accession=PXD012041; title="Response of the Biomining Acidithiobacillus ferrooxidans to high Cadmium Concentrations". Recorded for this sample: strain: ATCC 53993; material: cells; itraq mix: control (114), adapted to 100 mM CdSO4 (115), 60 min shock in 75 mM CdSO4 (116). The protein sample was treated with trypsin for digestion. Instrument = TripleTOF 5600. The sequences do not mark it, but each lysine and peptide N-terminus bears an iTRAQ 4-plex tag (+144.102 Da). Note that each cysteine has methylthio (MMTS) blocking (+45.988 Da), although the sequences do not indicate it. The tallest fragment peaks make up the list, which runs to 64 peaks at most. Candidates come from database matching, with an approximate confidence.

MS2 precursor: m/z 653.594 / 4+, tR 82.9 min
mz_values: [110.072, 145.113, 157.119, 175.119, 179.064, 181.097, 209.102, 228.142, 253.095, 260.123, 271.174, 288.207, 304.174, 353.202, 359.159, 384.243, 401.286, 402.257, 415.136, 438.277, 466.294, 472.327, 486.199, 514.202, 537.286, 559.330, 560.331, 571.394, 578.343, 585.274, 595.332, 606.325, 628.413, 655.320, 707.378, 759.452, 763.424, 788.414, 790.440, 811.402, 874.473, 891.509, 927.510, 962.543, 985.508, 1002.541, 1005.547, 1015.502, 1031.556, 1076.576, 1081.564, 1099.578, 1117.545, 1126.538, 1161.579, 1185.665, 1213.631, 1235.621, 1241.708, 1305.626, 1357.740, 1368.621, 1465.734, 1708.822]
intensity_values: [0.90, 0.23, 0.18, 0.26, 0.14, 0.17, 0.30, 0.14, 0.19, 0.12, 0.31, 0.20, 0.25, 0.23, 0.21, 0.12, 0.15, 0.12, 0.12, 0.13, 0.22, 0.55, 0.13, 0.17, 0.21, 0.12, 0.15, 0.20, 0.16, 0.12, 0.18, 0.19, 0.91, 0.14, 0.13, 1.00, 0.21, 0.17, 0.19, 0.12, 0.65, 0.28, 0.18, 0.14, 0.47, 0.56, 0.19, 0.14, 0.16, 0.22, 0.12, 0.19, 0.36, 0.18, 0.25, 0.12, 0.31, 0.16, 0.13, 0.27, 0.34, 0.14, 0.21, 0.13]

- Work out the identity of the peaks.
  - y1, 175.119
- y2, 288.207
- y3, 401.286
- y4, 472.327
- y5, 571.394
- y6, 628.413
- y7, 759.452
- y8, 874.473
- y9, 1002.541
- y10, 1117.545
- b2, 353.202
- b3, 466.294
- b4, 595.332
- b10, 1357.740
- b12^3, 537.286
- y2-NH3, 271.174
- y9-NH3, 985.508
- y10-H2O, 1099.578
- int(HD), 253.095
- int(KTAN), 559.330
- int(GFKT), 578.343
- H immonium, 110.072

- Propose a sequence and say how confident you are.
  HALEGFKTANHDQDMGVAIIR - confident, 99%

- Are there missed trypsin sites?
  Uncut after K7; total 1.

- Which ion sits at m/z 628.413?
  m/z 628.413 represents y6, namely the last 6 residues (GVAIIR), charge 1+.